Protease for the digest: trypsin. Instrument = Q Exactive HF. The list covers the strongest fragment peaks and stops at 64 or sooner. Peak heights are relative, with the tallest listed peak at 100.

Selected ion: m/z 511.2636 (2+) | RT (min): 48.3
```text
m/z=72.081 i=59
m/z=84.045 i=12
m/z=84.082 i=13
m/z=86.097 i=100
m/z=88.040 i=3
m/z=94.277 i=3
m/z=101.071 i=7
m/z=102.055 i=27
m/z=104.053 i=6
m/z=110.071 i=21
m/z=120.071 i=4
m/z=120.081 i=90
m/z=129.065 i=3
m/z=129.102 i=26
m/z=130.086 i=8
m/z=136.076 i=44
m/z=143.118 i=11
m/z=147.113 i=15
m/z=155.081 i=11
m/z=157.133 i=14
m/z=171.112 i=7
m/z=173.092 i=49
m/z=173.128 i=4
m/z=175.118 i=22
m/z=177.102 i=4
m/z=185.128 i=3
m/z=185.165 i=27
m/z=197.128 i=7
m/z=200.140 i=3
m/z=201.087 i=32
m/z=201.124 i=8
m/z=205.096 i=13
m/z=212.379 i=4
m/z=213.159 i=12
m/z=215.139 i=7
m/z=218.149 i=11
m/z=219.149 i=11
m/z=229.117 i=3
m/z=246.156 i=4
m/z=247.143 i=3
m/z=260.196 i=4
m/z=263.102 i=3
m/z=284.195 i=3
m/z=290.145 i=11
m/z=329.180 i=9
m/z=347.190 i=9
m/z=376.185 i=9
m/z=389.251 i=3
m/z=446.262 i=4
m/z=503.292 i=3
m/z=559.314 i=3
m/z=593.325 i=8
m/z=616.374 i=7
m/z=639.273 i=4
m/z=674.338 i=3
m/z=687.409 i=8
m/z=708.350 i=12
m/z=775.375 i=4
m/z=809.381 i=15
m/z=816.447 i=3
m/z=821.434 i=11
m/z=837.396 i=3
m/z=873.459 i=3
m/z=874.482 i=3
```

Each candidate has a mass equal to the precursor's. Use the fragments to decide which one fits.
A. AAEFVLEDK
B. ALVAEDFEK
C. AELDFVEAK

Select C (AELDFVEAK).

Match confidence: near certain
Peak identities: y1 = 147.113, y2 = 218.149, y3 = 347.190, y4 = 446.262, y5 = 593.325, y6 = 708.350, y7 = 821.434, b2 = 201.087, y1-H2O = 129.102, y1-NH3 = 130.086, y2-H2O = 200.140, y2-NH3 = 201.124, y3-H2O = 329.180, a2 = 173.092, internal FV-CO = 219.149, internal LD = 229.117, internal FV = 247.143, internal DF = 263.102, internal LDF = 376.185, V immonium = 72.081, E-H2O immonium = 84.045, K-NH3 immonium = 84.082, L/I immonium = 86.097, D immonium = 88.040, E immonium = 102.055, F immonium = 120.081